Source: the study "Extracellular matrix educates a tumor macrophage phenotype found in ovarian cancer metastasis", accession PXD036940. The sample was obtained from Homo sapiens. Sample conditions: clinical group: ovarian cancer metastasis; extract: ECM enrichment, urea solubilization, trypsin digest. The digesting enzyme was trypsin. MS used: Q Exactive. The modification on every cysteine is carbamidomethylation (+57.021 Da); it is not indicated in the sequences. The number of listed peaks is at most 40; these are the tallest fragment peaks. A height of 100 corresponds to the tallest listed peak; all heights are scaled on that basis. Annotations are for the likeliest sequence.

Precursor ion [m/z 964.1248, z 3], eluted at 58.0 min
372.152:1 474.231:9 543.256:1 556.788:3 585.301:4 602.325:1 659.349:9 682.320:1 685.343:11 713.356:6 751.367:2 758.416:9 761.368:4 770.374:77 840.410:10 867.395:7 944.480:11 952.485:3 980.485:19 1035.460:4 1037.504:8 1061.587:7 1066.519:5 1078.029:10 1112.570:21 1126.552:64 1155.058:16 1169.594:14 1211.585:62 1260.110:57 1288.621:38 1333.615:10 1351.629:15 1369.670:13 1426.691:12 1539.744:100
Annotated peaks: 474.231: y4, 602.325: y5 +K, 659.349: y6 +G, 758.416: y7 +V, 944.480: y9 +GE, 1112.570: y11 +PA, 556.788: y11^2, 1169.594: y12 +G, 585.301: y12^2, 1369.670: y14 +P[+15.9949]S, 685.343: y14^2, 1426.691: y15 +G, 1539.744: y16 +P[+15.9949], 770.374: y16^2, 1078.029: y22^2, 1126.552: y23^2 +P, 1155.058: y24^2 +G, 1211.585: y25^2 +P[+15.9949], 1260.110: y26^2 +P, 1288.621: y27^2 +G, 372.152: b4, 1351.629: b14, 761.368: y16-H2O^2, 1035.460: b11-H2O, 1333.615: b14-H2O, 543.256: int. PP[+15.9949]GFQ
Proposed sequence: GEQGPP[+15.9949]GPP[+15.9949]GFQGLP[+15.9949]GP[+15.9949]SGPAGEVGKP[+15.9949]GER
Probability: 0.75
Neutral mass: 2889.353 Da